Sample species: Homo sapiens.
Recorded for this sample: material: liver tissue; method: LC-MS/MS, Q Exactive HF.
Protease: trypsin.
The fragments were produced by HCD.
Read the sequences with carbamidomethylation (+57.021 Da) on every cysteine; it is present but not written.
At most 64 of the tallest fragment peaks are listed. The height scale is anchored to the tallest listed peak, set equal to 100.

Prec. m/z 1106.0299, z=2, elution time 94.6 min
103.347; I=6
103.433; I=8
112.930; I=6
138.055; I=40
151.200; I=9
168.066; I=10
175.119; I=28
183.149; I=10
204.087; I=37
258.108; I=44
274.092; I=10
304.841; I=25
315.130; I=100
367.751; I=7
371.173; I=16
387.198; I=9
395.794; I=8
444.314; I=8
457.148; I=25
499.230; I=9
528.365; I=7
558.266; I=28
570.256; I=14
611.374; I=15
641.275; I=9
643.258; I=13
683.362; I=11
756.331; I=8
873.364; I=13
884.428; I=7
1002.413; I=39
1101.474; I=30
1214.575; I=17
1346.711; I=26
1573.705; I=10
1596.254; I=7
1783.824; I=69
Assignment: [Carbamyl]-DVGLPLCQALVEAEDGNPDR
Confidence: very likely
Mods: carbamylation on the N-terminus
Mass error: +8.1 ppm
Intensity explained: 52%
Bond coverage: 9 of 19
Protein: Tetratricopeptide repeat protein 38 (TTC38, Q5R3I4)
Neutral mass: 2210.045 Da
Residues the ladder does not order: D1-V2, P5-L10, A13-D15, G16-N17, P18-D19
Ion assignments:
175.119: y1
258.108: b2
315.130: b3
371.173: internal-PLC
387.198: y3
499.230: internal-PLCQ
558.266: y5
873.364: y8
1002.413: y9
1101.474: y10
1783.824: y16